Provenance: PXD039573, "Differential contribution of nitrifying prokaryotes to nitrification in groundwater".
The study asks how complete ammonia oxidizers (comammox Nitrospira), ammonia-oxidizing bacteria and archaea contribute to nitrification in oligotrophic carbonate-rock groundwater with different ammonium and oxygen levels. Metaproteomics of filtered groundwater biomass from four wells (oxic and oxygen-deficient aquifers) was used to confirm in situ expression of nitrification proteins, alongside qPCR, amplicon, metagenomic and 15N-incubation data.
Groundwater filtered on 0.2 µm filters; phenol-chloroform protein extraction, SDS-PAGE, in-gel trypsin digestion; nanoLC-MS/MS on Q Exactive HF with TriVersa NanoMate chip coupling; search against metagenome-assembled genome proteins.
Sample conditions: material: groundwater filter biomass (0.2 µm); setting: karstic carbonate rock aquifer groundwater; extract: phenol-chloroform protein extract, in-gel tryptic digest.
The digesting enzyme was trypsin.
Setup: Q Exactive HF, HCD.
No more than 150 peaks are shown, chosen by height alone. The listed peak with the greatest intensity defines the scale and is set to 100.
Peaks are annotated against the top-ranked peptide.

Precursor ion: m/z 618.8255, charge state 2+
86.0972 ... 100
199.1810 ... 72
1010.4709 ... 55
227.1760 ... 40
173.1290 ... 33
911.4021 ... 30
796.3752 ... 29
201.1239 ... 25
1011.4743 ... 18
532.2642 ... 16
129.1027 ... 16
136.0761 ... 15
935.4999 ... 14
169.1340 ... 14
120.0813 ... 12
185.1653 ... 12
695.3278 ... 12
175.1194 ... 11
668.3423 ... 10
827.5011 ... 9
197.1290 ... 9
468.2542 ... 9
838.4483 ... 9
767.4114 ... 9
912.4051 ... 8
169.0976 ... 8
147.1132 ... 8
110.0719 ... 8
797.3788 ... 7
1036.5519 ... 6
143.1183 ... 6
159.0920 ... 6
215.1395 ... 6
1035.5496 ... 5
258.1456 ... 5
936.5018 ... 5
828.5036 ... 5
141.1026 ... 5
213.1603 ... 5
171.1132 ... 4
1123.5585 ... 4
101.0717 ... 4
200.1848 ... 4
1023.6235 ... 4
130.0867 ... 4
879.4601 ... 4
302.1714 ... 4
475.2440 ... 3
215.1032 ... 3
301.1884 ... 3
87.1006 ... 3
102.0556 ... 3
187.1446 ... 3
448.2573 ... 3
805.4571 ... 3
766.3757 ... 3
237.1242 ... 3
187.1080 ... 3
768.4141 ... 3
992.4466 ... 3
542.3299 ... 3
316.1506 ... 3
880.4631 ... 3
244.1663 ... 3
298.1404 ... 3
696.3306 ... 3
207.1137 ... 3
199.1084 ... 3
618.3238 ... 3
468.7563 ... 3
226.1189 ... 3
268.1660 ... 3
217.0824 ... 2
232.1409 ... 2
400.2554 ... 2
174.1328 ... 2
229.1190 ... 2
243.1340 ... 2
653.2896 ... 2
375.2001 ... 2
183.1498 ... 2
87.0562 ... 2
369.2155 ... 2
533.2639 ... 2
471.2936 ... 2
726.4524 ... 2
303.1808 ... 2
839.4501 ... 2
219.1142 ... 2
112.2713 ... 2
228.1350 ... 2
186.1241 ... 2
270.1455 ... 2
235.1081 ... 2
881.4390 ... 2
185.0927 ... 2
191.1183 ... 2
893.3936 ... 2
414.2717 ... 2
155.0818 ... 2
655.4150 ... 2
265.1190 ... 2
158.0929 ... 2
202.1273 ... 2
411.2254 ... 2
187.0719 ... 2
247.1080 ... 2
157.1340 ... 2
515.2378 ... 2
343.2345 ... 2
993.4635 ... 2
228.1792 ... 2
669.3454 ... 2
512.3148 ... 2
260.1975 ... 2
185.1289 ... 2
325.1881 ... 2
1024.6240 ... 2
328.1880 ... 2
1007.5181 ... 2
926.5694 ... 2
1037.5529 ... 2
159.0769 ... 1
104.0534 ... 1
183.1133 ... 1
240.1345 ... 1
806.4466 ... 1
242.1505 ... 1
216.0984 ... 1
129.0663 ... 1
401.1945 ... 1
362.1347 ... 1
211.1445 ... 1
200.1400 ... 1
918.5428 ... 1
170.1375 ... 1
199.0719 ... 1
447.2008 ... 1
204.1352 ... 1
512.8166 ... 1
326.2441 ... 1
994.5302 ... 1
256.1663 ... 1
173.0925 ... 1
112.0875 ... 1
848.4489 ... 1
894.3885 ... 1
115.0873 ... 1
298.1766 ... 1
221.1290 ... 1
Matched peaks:
175.1194  y1
232.1409  y2
475.2440  y4
532.2642  y5
695.3278  y6
796.3752  y7
911.4021  y8
1010.4709  y9
1123.5585  y10
227.1760  b2
326.2441  b3
158.0929  y1-NH3
401.1945  y3-NH3
515.2378  y5-NH3
893.3936  y8-H2O
447.2008  y8-H2O 2+
199.1810  a2
185.1653  internal IV-CO
187.1080  internal VD-CO
199.0719  internal DT-H2O
213.1603  internal IV
215.1032  internal VD
217.0824  internal DT
237.1242  internal TY-CO
247.1080  internal TY-H2O
265.1190  internal TY
298.1404  internal VDT-H2O
316.1506  internal VDT
328.1880  internal IVD
86.0972  immonium L/I
112.0875  immonium R-NH3
136.0761  immonium Y
159.0920  immonium W
87.1006  immonium L/I 13C
200.1848  a2 13C
228.1792  b2 13C
533.2639  y5 13C
696.3306  y6 13C
797.3788  y7 13C
912.4051  y8 13C
1011.4743  y9 13C
Matches: {"IIVDTYGGWGR": "99%"}
Chemical formula: C57H85N15O16 | Precursor error: +5.3 ppm | Explained intensity: 54% | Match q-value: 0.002 | Measured neutral mass: 1235.636 Da